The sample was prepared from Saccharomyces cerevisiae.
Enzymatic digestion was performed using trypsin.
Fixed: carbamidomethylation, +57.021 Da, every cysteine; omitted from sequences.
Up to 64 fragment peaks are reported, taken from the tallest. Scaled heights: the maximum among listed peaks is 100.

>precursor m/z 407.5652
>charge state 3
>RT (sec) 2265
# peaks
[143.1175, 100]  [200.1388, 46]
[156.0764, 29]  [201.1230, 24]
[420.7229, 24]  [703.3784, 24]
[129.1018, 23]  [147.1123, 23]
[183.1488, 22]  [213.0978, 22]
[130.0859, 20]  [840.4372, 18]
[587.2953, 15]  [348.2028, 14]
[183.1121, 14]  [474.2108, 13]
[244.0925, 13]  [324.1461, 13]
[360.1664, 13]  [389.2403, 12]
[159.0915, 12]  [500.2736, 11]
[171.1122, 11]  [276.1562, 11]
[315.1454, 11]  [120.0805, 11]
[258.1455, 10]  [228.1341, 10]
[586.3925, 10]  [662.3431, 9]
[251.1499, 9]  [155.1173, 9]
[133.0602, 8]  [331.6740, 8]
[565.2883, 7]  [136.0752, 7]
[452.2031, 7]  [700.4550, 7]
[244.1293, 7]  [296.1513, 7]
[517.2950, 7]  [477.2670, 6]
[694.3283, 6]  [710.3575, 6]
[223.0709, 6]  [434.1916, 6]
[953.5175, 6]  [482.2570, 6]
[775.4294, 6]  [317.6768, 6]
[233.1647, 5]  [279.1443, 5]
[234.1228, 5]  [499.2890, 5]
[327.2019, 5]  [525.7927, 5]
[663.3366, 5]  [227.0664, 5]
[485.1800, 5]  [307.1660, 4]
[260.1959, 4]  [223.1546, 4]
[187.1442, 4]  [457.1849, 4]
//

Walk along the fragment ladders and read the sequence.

With m/z 407.5652 and charge 3+, the precursor has a neutral mass of 1219.674 Da.

y ladder, starting at 19.018 for water plus a proton, read from the C-terminus:
y1 147.1123: +128.0945 = K
y2 276.1562: +129.0439 = E
y3 389.2403: +113.0841 = L/I
y4 517.2950: +128.0547 = Q
y5 703.3784: +186.0834 = W
y6 840.4372: +137.0588 = H
y7 953.5175: +113.0803 = L/I
Remaining mass between the last y ion and MH+: 267.16 = an open gap

What the steps support is <gap 267.16>LHWQLEK; they leave the rest open. Leu and Ile weigh the same, so both are written L.

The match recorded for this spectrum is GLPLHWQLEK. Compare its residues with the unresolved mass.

267.16 Da is GLP, whose residues add up to 267.158.
Peptide mass: 1219.671 Da (calculated).

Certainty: 0.99
Annotated peaks: 129.1018 y(1)-H2O+ | 130.0859 y(1)-NH3+ | 143.1175 a(2)+ | 147.1123 y(1)+ | 159.0915 imm(W) | 171.1122 b(2)+ | 258.1455 y(2)-H2O+ | 276.1562 y(2)+ | 348.2028 internal PLH | 389.2403 y(3)+ | 420.7229 y(6)++ | 452.2031 internal HWQ | 477.2670 y(7)++ | 499.2890 y(4)-H2O+ | 500.2736 y(4)-NH3+ | 517.2950 y(4)+ | 525.7927 y(8)++ | 565.2883 internal LHWQ | 662.3431 internal PLHWQ | 703.3784 y(5)+ | 775.4294 internal PLHWQL | 840.4372 y(6)+ | 953.5175 y(7)+